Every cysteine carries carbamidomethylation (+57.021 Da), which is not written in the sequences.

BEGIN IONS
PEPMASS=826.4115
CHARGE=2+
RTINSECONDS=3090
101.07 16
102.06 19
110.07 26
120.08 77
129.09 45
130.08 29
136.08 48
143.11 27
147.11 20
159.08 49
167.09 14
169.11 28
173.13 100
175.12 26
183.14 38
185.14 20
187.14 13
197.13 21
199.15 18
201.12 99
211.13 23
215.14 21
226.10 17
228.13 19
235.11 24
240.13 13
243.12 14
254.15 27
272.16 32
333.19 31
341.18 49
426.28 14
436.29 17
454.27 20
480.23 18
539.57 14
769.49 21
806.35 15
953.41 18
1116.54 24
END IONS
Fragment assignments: 147.11 y1, 333.19 y2, 480.23 y3, 806.35 y5, 953.41 y6, 201.12 b2, 272.16 b3, 254.15 b3-H2O, 341.18 b4-H2O, 454.27 b5-H2O, 173.13 a2, 228.13 internal VQ, 101.07 Q immonium, 120.08 F immonium, 136.08 Y immonium
Candidates:
1. SLASIVQFYYM[+15.9949]WK [99%]
Formula: C80H114N16O20S; Calculated monoisotopic mass: 1650.8116 Da; Intensity explained: 51%; Taxon: Homo sapiens

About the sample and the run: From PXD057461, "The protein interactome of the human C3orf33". Species sampled: Homo sapiens. Sample conditions: strain: U2OS; material: cells; genotype: stable expression of 3xFlag-tagged C3orf33; treatment: anti-Flag affinity purification; medium: DMEM high glucose with 10% FBS; extract: anti-Flag bead eluate (3xFlag peptide competition). Digested with trypsin. Data were collected on Q Exactive.